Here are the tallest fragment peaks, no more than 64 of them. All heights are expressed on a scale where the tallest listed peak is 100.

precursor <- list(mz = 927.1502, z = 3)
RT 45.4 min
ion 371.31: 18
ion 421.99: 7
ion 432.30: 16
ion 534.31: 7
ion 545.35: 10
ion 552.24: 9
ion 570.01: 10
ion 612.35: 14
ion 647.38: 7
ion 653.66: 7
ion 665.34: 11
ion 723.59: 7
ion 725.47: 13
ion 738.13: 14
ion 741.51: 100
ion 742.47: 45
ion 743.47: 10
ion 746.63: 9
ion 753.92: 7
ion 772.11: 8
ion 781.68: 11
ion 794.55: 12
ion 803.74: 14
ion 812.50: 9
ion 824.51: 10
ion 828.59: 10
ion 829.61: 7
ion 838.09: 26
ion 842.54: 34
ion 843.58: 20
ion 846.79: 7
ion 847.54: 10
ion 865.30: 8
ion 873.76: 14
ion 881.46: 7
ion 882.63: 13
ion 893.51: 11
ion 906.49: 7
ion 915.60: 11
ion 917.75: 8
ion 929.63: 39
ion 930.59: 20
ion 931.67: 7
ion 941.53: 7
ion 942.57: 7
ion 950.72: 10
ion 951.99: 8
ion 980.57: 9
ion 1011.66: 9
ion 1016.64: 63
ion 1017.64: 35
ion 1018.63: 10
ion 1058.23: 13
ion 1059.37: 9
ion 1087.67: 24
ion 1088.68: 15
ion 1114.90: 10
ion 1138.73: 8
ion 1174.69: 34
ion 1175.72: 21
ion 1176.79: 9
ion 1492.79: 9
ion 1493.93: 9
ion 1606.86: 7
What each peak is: y4 (432.30), y5 (545.35), y7 (741.51), y8 (842.54), y8(2+) (421.99), y9 (929.63), y10 (1016.64), y11 (1087.67), y12 (1174.69), y21(2+) (1058.23), y22(2+) (1114.90), b5 (552.24), b6 (665.34), b8 (881.46), b14 (1492.79), b15(2+) (803.74), b17(2+) (882.63), y8-H2O (824.51), y17-H2O(2+) (828.59), b5-H2O (534.31), b6-H2O (647.38), b15-H2O(2+) (794.55), y7(2+) or b4-H2O (371.31), y7 13C (742.47), y8 13C (843.58), y9 13C (930.59), y10 13C (1017.64), y11 13C (1088.68), y12 13C (1175.72), b14 13C (1493.93)
Ranking:
- VDSSYISEPKVESALSASSTPVIGTVR: high
Modified residues: none | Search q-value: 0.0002 | Order not fixed by the main ion series: V1-Y5, S7-E8, P9-A14, P21-V22, G24-R27

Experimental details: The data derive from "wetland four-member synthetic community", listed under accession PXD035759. Experimental condition: organism: Ruminiclostridium cellulolyticum + Desulfovibrio vulgaris + Methanospirillum hungatei + Methanosaeta concilii; strain: H10 + Hildenborough + JF-1 + GP6; material: cells (quad-culture cell pellet); medium: modified VM medium with 10 g/L cellulose. Digest: trypsin. Run on LTQ Orbitrap Elite, fragmented with HCD. MS2 resolution: low (0.5 m/z tolerance).